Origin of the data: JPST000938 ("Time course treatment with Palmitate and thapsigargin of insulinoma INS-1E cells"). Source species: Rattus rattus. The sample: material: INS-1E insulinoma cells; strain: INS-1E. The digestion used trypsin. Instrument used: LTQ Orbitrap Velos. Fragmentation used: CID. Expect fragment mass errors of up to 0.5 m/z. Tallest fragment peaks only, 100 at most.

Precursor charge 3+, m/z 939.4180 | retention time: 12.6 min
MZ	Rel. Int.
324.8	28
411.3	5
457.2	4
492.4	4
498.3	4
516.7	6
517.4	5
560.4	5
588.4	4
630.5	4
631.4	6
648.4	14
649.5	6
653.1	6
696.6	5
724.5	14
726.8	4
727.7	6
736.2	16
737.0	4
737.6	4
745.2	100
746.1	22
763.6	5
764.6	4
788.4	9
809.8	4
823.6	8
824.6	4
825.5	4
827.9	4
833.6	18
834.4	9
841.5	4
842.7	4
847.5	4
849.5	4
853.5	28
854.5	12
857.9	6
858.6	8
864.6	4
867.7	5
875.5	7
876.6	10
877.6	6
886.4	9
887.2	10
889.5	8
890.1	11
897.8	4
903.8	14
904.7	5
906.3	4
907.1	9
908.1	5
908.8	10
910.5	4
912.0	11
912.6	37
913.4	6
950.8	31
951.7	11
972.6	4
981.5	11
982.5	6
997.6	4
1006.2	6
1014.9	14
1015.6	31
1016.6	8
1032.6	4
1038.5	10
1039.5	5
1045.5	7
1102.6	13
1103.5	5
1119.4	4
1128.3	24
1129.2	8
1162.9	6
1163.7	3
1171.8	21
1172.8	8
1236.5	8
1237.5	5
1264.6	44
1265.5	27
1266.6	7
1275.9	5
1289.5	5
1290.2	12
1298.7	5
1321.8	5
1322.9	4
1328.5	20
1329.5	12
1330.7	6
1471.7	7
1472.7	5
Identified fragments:
| m/z | ion |
|---|---|
| 648.4 | y5 |
| 324.8 | y5^2 |
| 763.6 | y6 |
| 864.6 | y7 |
| 1032.6 | y9 |
| 696.6 | y13^2 |
| 745.2 | y14^2 |
| 886.4 | y17^2 |
| 950.8 | y19^2 |
| 1014.9 | y20^2 |
| 1128.3 | y22^2 |
| 1171.8 | y23^2 |
| 833.6 | y24^3 |
| 876.6 | y25^3 |
| 788.4 | b6 |
| 1045.5 | b9 |
| 1328.5 | b12 |
| 1321.8 | b25^2 |
| 630.5 | y5-H2O |
| 457.2 | b3-H2O |
| 889.5 | a7 |
| 1102.6 | b10 or y10-NH3 |
| 649.5 | y5 iso1 |
| 1329.5 | b12 iso1 |
Peptide candidates:
1. [Acetyl]-M[Oxidation]ERSPEEGAGPEPSGQSPATDSTRER: very strong
Chemical formula: C111H178N36O48S | Theoretical neutral mass: 2815.2315 Da | Mass error: +0.2 ppm | Share of listed intensity explained: 37% | Bonds covered: 14 of 25 | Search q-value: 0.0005 | Source protein: Extended synaptotagmin-1 (Esyt1, Q9Z1X1) | Protein positions: 1-26 | Observed mass: 2815.232 Da | Residues whose order the peaks leave open: P5-E6, G8-A9, G10-E12, S14-S17, P18-A19, S22-E25